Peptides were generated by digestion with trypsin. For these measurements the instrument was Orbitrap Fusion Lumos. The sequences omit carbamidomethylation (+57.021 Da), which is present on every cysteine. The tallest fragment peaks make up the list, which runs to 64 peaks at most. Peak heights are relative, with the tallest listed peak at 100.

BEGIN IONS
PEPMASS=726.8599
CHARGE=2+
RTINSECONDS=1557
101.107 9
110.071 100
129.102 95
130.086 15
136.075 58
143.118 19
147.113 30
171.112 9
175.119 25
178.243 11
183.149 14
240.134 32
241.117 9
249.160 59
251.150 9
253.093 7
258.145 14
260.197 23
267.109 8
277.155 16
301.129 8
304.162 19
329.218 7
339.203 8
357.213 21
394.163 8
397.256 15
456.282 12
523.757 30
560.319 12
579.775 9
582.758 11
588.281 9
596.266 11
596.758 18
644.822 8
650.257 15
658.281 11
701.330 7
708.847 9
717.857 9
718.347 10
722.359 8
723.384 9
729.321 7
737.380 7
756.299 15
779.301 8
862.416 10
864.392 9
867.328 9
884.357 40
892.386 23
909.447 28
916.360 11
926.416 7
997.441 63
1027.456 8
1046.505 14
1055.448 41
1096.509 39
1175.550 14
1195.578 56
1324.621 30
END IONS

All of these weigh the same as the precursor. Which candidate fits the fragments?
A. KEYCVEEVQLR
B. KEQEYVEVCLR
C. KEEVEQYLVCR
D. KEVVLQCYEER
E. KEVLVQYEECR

D; KEVVLQCYEER. Matches among the b and y ions: 4 for A, 4 for B, 4 for C, 12 for D and 8 for E.

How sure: 99%
Peaks accounted for: {"y1": 175.119, "y2": 304.162, "y4": 596.266, "y5": 756.299, "y6": 884.357, "y7": 997.441, "y8": 1096.509, "y9": 1195.578, "y10": 1324.621, "b2": 258.145, "b3": 357.213, "b4": 456.282, "y6-NH3": 867.328, "b2-H2O": 240.134, "b2-NH3": 241.117, "b3-H2O": 339.203, "a1": 101.107, "a3": 329.218, "precursor-H2O²⁺": 717.857, "precursor-NH3²⁺": 718.347, "immonium Y": 136.075}